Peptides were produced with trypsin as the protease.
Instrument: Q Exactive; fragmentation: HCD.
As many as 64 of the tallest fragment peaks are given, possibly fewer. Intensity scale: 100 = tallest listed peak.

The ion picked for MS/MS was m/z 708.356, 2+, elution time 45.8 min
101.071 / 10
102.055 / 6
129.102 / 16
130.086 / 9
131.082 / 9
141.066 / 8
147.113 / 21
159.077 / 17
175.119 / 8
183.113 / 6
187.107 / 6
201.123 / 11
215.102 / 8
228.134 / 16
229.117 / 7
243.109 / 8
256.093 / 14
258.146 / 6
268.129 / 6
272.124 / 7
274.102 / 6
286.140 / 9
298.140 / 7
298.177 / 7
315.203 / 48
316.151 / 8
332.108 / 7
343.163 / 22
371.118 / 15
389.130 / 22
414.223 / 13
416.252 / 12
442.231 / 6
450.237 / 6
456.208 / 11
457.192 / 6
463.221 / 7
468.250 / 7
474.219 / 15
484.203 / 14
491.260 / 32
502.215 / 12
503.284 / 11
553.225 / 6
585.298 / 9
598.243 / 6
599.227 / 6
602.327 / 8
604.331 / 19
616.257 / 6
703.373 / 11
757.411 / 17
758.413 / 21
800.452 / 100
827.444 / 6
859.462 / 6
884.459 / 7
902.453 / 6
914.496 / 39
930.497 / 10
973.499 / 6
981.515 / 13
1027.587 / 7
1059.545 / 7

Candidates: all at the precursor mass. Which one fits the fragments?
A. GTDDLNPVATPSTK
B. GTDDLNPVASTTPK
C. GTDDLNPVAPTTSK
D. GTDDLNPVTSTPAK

GTDDLNPVTSTPAK, choice D. Looking at matched b and y ions, we get 10 for A, 10 for B, 10 for C and 13 for D.

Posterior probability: 0.99
Fragment annotation: 147.113: y1 +K, 315.203: y3 +PA, 416.252: y4 +T, 503.284: y5 +S, 604.331: y6 +T, 800.452: y8 +PV, 914.496: y9 +N, 1027.587: y10 +L, 159.077: b2 +GT, 274.102: b3 +D, 389.130: b4 +D, 502.215: b5 +L, 616.257: b6 +N, 129.102: y1-H2O, 130.086: y1-NH3, 201.123: y2-NH3, 298.177: y3-NH3, 141.066: b2-H2O, 256.093: b3-H2O, 371.118: b4-H2O, 484.203: b5-H2O, 598.243: b6-H2O, 599.227: b6-NH3, 131.082: a2, 474.219: a5, 228.134: internal LN, 229.117: internal DL, 268.129: internal STP-H2O, 286.140: internal STP, 332.108: internal TDD, 343.163: internal DLN